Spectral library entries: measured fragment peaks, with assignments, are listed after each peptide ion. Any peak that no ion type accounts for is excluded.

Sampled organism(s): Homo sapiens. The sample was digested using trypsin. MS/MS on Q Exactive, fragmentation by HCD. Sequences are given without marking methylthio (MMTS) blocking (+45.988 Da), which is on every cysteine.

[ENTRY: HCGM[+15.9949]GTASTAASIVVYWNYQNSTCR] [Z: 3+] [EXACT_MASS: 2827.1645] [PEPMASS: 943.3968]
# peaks
201.12[5] SI internal
213.16[5] IV internal
287.06[5] b2
307.09[5] y2-NH3
322.15[6] YW-CO internal
324.11[7] y2
325.10[4] b6²⁺
350.15[6] YW internal
351.61[6] b7-H2O²⁺
425.16[7] y3
445.65[21] b9-H2O²⁺
464.19[7] YWN internal
481.17[51] b10-H2O²⁺
490.17[16] b10²⁺
512.19[17] y4
525.69[18] b11²⁺
560.20[57] b12-H2O²⁺
569.21[22] b12²⁺
608.23[6] y5-H2O
609.21[7] y5-NH3
616.74[46] b13-H2O²⁺
626.23[29] y5
649.19[5] b6
675.28[6] b14²⁺
702.22[5] b7-H2O
720.22[25] b7
737.27[7] y6-NH3
754.29[28] y6
789.25[7] b8-H2O
807.26[14] b8
890.30[14] b9-H2O
908.31[14] b9
917.36[46] y7
979.34[17] b10
1014.37[18] y8-NH3
1031.40[81] y8
1050.37[15] b11
1119.40[100] b12-H2O
1137.41[40] b12
1200.45[16] y9-NH3
1217.48[99] y9
1250.49[21] b13
1349.56[8] b14
1363.51[18] y10-NH3
1380.55[88] y10
1462.58[7] y11-NH3
1479.61[58] y11
1578.69[31] y12
P(correct): 0.98

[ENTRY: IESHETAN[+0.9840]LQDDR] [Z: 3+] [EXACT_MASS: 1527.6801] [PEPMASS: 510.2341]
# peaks
110.07[30] immonium H
112.09[6] immonium R-NH3
158.09[9] y1-NH3
175.12[72] y1
197.10[7] SH-CO internal
215.14[25] a2
225.10[33] SH internal
231.10[3] ET internal
242.15[5] LQ internal
243.13[12] b2
249.10[5] HE-H2O internal
258.11[8] y4-H2O²⁺
258.61[3] y4-NH3²⁺
267.11[10] HE internal
273.12[5] y2-NH3
290.15[100] y2
323.66[3] y5²⁺
336.13[12] ESH-H2O internal
340.15[3] b6-H2O²⁺
354.14[20] ESH internal
388.15[6] y3-NH3
405.17[63] y3
439.23[6] a4
442.20[12] b8²⁺
455.19[11] SHET internal
467.23[8] b4
483.18[9] ESHE internal
515.22[9] y4-H2O
516.21[35] y4-NH3
533.23[82] y4
591.26[3] y10-H2O²⁺
596.27[17] b5
600.27[6] y10²⁺
611.28[5] b11-H2O²⁺
646.31[40] y5
679.30[6] b6-H2O
697.32[8] b6
699.30[9] y12-H2O²⁺
699.80[10] y12-H2O²⁺ M+1
708.30[4] y12²⁺
708.81[7] y12²⁺ M+1
744.32[6] y6-NH3
750.34[7] b7-H2O
761.34[21] y6
768.35[11] b7
832.37[11] y7
865.37[9] b8-H2O
883.38[59] b8
915.41[3] y8-H2O
916.40[5] y8-NH3
933.43[22] y8
1044.46[8] y9-H2O
1062.47[14] y9
P(correct): 0.99